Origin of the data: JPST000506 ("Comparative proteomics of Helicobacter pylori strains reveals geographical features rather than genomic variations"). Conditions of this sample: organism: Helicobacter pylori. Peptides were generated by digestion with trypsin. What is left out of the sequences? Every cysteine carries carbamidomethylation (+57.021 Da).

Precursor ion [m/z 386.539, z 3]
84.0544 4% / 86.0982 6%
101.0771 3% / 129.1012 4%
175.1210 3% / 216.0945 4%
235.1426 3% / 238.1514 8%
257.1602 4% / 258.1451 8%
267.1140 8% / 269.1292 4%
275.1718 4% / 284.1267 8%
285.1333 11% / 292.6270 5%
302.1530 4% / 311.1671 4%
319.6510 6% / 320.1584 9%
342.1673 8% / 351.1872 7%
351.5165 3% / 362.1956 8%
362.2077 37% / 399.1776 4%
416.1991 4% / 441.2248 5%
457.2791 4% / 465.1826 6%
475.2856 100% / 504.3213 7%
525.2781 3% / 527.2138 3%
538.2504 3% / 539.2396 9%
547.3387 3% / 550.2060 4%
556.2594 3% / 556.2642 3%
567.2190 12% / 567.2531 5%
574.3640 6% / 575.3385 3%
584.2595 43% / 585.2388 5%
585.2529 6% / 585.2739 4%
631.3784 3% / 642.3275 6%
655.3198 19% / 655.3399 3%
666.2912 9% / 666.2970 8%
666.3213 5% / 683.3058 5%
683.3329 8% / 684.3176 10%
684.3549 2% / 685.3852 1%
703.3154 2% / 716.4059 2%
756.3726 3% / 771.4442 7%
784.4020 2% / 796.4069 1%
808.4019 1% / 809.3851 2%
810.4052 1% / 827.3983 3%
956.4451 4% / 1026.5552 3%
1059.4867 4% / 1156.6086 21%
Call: FHNQGVISQK (almost certain)
Calculated mass: 1156.5989 Da | Matched intensity: 50% | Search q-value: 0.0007
Assigned peaks:
mz,ion
275.1718,y2 +QK
362.2077,y3 +S
475.2856,y4 +I
238.1514,y4^2+
574.3640,y5 +V
631.3784,y6 +G
285.1333,b2 +FH
399.1776,b3 +N
584.2595,b5 +QG
292.6270,b5^2+
683.3329,b6 +V
342.1673,b6^2+
796.4069,b7 +I
129.1012,y1-H2O
257.1602,y2-H2O
258.1451,y2-NH3
457.2791,y4-H2O
666.2970,b6-NH3
556.2642,a5
86.0982,L/I immonium